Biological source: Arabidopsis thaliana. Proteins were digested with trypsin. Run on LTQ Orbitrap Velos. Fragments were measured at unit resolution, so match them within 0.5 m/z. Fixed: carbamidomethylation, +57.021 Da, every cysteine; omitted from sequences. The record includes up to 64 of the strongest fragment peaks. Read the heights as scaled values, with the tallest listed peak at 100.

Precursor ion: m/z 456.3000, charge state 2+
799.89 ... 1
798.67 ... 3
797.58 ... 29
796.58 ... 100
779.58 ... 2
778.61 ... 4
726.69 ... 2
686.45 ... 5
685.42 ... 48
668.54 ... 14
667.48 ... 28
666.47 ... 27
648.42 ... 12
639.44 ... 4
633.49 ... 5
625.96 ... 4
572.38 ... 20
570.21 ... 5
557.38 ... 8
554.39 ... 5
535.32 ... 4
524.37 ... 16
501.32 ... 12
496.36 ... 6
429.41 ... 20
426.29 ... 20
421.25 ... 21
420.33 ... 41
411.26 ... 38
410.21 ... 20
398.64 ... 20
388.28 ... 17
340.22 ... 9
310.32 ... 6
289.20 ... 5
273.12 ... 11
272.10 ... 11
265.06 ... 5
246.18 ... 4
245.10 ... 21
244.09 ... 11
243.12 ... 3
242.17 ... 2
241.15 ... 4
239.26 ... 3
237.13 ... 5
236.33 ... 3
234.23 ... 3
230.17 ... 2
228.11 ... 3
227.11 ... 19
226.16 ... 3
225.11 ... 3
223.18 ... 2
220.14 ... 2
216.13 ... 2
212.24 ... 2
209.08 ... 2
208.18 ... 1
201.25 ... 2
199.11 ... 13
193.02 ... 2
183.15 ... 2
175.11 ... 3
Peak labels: 199.11 (a2) | 227.11 (b2 or y2-NH3) | 244.09 (y2) | 340.22 (b3) | 388.28 (y4) | 411.26 (b4) | 496.36 (a5) | 501.32 (y5) | 524.37 (b5) | 554.39 (y6-H2O) | 572.38 (y6) | 685.42 (y7) | 686.45 (y7 13C) | 778.61 (b8-H2O) | 796.58 (b8) | 797.58 (b8 13C)
Candidate sequences: {"ILLALGSKP": "99%"}
Modifications: none
Chemical formula: C43H78N10O11
Monoisotopic mass: 910.5852 Da
Error: +0.3 ppm
Explained intensity: 48%
Backbone bonds with an ion: 6 of 8
Precursor neutral mass: 910.585 Da